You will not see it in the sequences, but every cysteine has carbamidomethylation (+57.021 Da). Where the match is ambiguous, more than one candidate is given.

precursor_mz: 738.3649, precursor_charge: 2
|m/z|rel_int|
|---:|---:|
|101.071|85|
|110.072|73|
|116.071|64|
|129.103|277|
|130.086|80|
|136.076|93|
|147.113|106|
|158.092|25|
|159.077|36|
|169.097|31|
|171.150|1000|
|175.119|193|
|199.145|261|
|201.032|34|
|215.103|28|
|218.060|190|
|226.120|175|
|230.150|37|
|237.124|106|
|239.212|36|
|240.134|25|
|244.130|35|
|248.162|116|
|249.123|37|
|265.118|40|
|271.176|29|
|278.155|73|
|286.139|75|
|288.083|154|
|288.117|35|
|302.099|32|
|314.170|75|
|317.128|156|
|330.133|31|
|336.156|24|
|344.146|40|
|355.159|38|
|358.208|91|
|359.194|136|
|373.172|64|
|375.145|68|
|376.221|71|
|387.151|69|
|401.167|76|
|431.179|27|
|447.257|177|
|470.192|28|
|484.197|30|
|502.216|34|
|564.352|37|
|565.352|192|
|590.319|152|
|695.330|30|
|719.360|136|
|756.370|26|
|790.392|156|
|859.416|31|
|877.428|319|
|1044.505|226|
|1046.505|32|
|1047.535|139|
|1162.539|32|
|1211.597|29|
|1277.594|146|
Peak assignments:
147.113  y1
248.162  y2
376.221  y3
447.257  y4
590.319  y5
719.360  y6
790.392  y7
877.428  y8
1047.535  y10
1277.594  y12
199.145  b2
314.170  b3
129.103  y1-18
130.086  y1-17
230.150  y2-18
358.208  y3-18
359.194  y3-17
859.416  y8-18
171.150  a2
159.077  int(SA)
215.103  int(VD)
286.139  int(DGL)
288.083  int(DDG)
330.133  int(VDD)
344.146  int(AEE(+14.02))
373.172  int(DGLS)
387.151  int(VDDG)
401.167  int(DDGL)
431.179  int(SAEE(+14.02))
101.071  imm. Q
Candidate peptides:
1. VVDDGLSAEE(+14.02)AQTK (0.80)
2. VVDDGLSAE(+14.02)EAQTK (0.10)
Protein: ACB domain-containing protein (NCU06346, Q7S9W0) | Residues: 62-75 | Species: Neurospora crassa

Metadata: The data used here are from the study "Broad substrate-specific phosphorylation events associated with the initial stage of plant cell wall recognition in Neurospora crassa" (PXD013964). Species: Neurospora crassa. Digestion protease: trypsin. Spectra from Q Exactive.